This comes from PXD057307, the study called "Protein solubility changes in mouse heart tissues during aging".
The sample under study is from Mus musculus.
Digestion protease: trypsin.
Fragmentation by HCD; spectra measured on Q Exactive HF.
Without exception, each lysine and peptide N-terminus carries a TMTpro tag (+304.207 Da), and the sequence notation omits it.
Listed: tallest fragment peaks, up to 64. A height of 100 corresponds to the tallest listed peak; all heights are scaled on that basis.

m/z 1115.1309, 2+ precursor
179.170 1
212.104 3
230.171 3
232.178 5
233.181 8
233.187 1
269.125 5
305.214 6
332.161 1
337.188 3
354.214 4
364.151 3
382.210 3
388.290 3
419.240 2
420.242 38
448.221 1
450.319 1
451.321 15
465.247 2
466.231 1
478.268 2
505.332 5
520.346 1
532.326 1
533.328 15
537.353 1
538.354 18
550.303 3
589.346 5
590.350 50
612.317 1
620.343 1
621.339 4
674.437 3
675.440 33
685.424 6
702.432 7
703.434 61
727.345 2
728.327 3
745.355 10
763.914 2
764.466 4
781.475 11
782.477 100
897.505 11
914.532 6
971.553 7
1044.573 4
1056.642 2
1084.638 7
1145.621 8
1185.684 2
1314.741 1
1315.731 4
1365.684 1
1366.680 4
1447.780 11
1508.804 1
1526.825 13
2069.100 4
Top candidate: DIGLPNGLTFDPFSK (prob. 99%)
Modified residues: only the fixed ones | Monoisotopic mass: 2228.2338 Da | Precursor mass error: +6.0 ppm | Intensity explained: 83% | Bond coverage: 13 of 14 | Neutral mass: 2228.247 Da | Order not shown by the fragments: P5-N6
Marked peaks: [(451.321, "y1 +K"), (538.354, "y2 +S"), (685.424, "y3 +F"), (782.477, "y4 +P"), (897.505, "y5 +D"), (1044.573, "y6 +F"), (1145.621, "y7 +T"), (1315.731, "y9 +GL"), (1526.825, "y11 +PN"), (763.914, "y11++"), (420.242, "b1 +D"), (533.328, "b2 +I"), (590.350, "b3 +G"), (703.434, "b4 +L"), (914.532, "b6 +PN"), (971.553, "b7 +G"), (1084.638, "b8 +L"), (1185.684, "b9 +T"), (1447.780, "b11 +FD"), (520.346, "y2-H2O"), (764.466, "y4-H2O"), (621.339, "y8-NH3++"), (1508.804, "y11-H2O"), (1314.741, "b10-H2O"), (505.332, "a2"), (675.440, "a4"), (1056.642, "a8"), (212.104, "internal PN"), (269.125, "internal PNG"), (332.161, "internal PFS"), (364.151, "internal TFD"), (382.210, "internal GLPN"), (305.214, "cleaved tag")]